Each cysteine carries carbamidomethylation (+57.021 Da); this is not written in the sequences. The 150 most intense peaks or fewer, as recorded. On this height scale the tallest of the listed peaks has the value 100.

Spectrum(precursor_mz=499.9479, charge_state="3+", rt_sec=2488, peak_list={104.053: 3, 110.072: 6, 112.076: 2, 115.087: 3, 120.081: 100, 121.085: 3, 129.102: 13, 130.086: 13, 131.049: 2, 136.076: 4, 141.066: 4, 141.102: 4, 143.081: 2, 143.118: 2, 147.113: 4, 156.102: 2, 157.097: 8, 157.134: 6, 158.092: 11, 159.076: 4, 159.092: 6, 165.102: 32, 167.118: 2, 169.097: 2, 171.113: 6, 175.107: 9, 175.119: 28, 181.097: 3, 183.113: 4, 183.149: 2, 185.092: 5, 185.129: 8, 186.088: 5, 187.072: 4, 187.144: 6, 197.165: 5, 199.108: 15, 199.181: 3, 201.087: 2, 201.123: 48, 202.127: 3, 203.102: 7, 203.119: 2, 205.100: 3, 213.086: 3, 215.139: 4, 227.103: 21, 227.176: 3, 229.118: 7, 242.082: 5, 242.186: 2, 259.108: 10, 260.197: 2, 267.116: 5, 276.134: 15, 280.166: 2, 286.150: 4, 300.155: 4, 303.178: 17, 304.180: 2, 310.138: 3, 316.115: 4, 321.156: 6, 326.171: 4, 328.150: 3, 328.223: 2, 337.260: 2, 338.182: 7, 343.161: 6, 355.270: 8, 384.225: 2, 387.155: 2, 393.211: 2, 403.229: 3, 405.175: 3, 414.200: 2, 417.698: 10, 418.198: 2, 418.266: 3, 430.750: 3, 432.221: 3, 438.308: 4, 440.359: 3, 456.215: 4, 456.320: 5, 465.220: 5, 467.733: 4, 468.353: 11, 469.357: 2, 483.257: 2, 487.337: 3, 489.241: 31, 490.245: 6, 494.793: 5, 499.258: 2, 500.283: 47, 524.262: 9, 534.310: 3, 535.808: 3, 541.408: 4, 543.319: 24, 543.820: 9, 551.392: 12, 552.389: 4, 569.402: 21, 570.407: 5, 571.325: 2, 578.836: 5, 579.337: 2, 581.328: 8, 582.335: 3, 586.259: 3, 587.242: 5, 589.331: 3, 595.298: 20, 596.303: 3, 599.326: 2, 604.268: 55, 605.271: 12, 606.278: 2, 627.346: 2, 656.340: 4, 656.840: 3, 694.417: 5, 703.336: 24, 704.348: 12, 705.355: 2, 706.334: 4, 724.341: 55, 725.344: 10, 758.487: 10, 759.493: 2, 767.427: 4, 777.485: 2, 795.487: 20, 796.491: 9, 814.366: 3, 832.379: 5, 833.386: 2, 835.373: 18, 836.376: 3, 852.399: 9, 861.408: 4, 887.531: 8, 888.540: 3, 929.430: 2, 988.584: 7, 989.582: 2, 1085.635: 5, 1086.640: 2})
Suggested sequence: KLIITPEVN[Deamidated]GEQR
ID confidence: 99%
PTMs: deamidation on N9
Calculated monoisotopic mass: 1496.8199 Da
Precursor mass error: +1.3 ppm
Intensity explained: 26%
Cleavages seen: 11 of 12
Measured neutral mass: 1496.822 Da
Peak annotations:
* 175.119 = y1
* 303.178 = y2
* 432.221 = y3
* 489.241 = y4
* 604.268 = y5
* 703.336 = y6
* 832.379 = y7
* 929.430 = y8
* 465.220 = y8^2
* 242.186 = b2
* 355.270 = b3
* 468.353 = b4
* 569.402 = b5
* 158.092 = y1-NH3
* 286.150 = y2-NH3
* 586.259 = y5-H2O
* 587.242 = y5-NH3
* 814.366 = y7-H2O
* 456.215 = y8-H2O^2
* 337.260 = b3-H2O
* 551.392 = b5-H2O
* 777.485 = b7-H2O
* 589.331 = b11-H2O^2
* 440.359 = a4
* 541.408 = a5
* 310.138 = TPE-H2O internal
* 326.171 = PEV internal
* 328.150 = TPE internal
* 328.223 = IIT internal
* 304.180 = y2 isotope
* 469.357 = b4 isotope
* 490.245 = y4 isotope
* 570.407 = b5 isotope
* 605.271 = y5 isotope
* 606.278 = y5 2nd isotope
* 833.386 = y7 isotope

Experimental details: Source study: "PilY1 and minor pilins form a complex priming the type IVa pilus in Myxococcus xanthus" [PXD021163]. The sample was taken from Myxococcus xanthus DK 1622. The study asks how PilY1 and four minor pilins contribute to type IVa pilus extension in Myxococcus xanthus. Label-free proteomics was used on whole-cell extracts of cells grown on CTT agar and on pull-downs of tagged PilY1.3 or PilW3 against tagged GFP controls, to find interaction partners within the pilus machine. Sample details: strain: DK1622 derivative. The protease here was trypsin. The experiment used Q Exactive as its mass spectrometer.